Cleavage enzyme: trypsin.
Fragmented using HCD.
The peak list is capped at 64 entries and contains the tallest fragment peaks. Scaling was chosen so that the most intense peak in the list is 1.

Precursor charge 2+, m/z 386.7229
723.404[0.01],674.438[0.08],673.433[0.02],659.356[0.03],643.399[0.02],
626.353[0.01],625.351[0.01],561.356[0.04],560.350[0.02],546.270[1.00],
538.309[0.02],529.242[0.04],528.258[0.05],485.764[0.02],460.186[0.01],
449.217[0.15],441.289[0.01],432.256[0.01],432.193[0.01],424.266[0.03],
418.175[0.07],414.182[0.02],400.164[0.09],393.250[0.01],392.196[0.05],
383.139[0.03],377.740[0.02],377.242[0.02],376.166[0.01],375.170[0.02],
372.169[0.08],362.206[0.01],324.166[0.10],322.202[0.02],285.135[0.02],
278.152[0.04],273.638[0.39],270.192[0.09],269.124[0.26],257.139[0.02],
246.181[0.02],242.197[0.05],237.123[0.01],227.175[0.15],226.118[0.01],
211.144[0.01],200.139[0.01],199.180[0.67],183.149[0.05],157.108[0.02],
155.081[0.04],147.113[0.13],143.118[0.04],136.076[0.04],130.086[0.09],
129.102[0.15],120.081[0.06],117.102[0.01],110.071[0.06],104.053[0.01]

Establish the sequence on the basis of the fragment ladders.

The precursor has m/z 386.7229 and charge 2+, which gives a neutral mass of 771.431 Da.

With water plus a proton (19.018) as the starting point, the y ladder from the C-terminus reads:
y1 147.113: +128.095 = K
y2 278.152: +131.039 = M
y3 392.196: +114.044 = N
y4 449.217: +57.021 = G
y5 546.270: +97.053 = P
y6 659.356: +113.086 = L/I
What is left from the last y ion to MH+: 113.08 = L/I

Record: peptide ILPGNMK, matched; mass 771.431 Da, calculated. These steps cannot tell L from I.

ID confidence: high
Explained peaks: 104.053: Imm-M; 129.102: y1-H2O; 130.086: y1-NH3; 147.113: y1; 155.081: PG internal; 183.149: LP-CO internal; 199.180: a2; 211.144: LP internal; 227.175: b2; 269.124: PGN internal; 273.638: y5 2+; 278.152: y2; 375.170: y3-NH3; 392.196: y3; 400.164: PGNM internal; 432.193: y4-NH3; 449.217: y4; 529.242: y5-NH3; 546.270: y5; 659.356: y6